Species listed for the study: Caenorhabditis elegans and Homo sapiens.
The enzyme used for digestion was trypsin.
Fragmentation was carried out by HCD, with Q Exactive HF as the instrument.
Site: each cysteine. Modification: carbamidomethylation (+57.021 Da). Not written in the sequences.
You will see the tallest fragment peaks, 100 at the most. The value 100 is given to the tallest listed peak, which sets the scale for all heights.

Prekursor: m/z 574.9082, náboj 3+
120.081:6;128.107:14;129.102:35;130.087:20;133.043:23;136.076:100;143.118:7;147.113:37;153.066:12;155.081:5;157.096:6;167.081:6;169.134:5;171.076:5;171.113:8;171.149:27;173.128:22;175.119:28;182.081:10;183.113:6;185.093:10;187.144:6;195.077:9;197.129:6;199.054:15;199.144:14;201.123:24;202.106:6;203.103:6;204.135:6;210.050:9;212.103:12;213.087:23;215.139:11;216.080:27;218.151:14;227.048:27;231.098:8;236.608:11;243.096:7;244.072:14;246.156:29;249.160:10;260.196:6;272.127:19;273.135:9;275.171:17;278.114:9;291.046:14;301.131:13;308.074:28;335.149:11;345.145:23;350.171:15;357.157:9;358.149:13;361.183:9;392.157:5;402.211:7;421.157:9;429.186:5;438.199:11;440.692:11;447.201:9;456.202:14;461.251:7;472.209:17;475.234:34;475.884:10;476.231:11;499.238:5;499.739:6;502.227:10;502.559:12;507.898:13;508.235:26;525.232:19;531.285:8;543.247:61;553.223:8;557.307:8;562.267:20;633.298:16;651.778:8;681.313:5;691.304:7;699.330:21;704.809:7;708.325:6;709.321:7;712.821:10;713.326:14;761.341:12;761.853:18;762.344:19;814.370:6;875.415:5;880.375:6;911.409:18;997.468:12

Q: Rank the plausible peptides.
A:
1. CM[Oxidation]LYNNPDHSPCAK (confidence 99%)

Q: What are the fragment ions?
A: 147.113 y1; 218.151 y2; 475.234 y4; 562.267 y5; 699.330 y6; 350.171 y6++; 911.409 y8; 456.202 y8++; 651.778 y11++; 708.325 y12++; 308.074 b2; 421.157 b3; 129.102 y1-H2O; 130.087 y1-NH3; 201.123 y2-NH3; 681.313 y6-H2O; 447.201 y8-H2O++; 357.157 b3-CH4SO; 133.043 a1; 392.157 int. YNN; 136.076 Y immonium

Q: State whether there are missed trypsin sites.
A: No missed sites.

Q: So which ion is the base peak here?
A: The peak at m/z 136.076 belongs to Y immonium, i.e. the immonium ion of tyrosine.

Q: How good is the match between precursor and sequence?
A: Computed m/z 574.9059, giving +3.9 ppm error.

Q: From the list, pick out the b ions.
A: b2 and b3.